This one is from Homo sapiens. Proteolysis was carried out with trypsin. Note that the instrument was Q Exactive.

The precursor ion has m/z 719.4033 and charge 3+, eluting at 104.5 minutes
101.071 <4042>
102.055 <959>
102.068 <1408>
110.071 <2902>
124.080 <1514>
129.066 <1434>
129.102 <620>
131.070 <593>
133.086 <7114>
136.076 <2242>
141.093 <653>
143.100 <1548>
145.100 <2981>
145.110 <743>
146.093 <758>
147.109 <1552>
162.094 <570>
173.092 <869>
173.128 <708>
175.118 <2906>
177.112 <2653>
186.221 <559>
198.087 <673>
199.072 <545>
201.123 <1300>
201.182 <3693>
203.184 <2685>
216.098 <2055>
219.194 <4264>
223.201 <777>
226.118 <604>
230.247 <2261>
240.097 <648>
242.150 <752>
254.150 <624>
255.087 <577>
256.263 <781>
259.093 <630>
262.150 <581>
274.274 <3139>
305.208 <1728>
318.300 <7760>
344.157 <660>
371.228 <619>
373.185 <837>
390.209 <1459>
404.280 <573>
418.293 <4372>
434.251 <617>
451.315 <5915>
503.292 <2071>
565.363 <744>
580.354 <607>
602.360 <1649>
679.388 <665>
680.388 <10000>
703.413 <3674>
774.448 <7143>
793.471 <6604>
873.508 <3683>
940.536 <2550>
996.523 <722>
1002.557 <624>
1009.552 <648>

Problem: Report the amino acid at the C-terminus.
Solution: Residue: arginine (R).

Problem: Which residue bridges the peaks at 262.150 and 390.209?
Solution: Gap: 128.059 | Match: glutamine (Q) | Residue mass: 128.059

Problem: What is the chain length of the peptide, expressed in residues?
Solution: 16 residues.

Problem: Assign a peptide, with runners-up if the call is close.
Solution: (itraq8)-LFDIFSQQVATVIQSR, probability 0.99

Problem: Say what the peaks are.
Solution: 175.12: y1; 262.15: y2; 390.21: y3; 503.29: y4; 602.36: y5; 703.41: y6; 774.45: y7; 873.51: y8; 418.29: b1; 565.36: b2; 680.39: b3; 793.47: b4; 940.54: b5; 373.19: y3-17; 1009.55: b6-18; 344.16: int SQQ; 371.23: int VATV; 101.07: imm(Q)